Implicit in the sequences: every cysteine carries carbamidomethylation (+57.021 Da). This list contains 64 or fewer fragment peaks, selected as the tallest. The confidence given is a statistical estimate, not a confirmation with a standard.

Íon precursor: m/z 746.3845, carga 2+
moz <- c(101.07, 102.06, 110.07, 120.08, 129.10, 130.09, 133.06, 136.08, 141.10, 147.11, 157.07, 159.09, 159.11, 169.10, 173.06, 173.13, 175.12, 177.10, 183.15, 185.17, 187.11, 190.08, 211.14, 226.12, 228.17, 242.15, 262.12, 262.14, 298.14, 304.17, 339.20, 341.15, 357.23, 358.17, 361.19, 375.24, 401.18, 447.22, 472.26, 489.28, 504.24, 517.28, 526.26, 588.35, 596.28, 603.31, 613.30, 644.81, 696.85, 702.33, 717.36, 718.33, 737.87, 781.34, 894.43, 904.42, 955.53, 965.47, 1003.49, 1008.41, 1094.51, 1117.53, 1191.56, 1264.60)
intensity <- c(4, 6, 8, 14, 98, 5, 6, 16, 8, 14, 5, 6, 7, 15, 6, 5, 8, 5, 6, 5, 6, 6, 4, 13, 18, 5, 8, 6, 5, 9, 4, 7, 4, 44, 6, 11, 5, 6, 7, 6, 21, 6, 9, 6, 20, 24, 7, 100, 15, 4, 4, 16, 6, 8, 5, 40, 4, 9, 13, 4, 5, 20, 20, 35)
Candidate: VKFNVWDVGGQDK, 99%
Mods: none
Formula: C68H102N18O20
Bond coverage: 11 of 12
Organism: Homo sapiens
Measured neutral mass: 1490.754 Da
Order taken from the database: G10-Q11
Marked peaks: 101.07 imm Q | 120.08 imm F | 129.10 y1-H2O | 130.09 y1-NH3 | 147.11 y1 | 159.09 imm W | 211.14 b2-NH3 | 228.17 b2 | 262.14 y2 | 357.23 b3-H2O | 361.19 internal-FNV | 375.24 b3 | 401.18 internal-VWD | 447.22 y4 | 472.26 b4-NH3 | 489.28 b4 | 504.24 y5 | 588.35 b5 | 603.31 y6 | 696.85 y12^2 | 718.33 y7 | 737.87 precursor-NH3^2 | 904.42 y8 | 1003.49 y9 | 1117.53 y10 | 1264.60 y11

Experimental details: The analysed material came from Homo sapiens. Sample conditions: material: bladder tissue; method: LC-MS/MS, Q Exactive HF. The fragments were produced by HCD.